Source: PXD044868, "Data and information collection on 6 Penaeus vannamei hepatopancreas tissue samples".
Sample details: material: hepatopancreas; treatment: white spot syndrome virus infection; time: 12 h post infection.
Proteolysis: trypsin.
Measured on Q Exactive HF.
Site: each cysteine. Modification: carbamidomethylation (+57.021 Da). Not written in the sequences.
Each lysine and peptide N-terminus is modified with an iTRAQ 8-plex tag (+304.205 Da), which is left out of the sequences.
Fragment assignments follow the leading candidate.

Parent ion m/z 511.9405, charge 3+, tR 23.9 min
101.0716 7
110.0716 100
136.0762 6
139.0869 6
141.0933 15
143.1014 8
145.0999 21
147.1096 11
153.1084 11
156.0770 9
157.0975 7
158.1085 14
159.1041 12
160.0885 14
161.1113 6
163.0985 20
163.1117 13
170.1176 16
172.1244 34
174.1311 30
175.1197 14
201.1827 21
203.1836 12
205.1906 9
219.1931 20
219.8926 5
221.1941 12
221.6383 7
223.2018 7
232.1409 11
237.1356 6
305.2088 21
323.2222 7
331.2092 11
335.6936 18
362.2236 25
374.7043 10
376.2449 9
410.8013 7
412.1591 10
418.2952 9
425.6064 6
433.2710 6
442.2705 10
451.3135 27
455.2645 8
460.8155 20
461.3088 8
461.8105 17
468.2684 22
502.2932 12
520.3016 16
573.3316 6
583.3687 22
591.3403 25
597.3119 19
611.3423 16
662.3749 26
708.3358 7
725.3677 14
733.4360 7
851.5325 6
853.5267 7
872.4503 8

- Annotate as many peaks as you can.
  175.12  y1
232.14  y2
331.21  y3
468.27  y4
597.31  y5
725.37  y6
872.45  y7
376.24  b1
433.27  b2
520.30  b3
591.34  b4
662.37  b5
708.34  y6-NH3
502.29  b3-H2O
573.33  b4-H2O
101.07  imm(Q)
110.07  imm(H)

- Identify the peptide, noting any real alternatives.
  AGSAAFQEHVGR
Certainty: 0.99

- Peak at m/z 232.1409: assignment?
  That peak, m/z 232.1409, is y2: the last 2 residues (GR), charge 1+.

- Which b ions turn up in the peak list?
  b1, b2, b3, b4 and b5.

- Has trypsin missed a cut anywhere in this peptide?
  None were missed.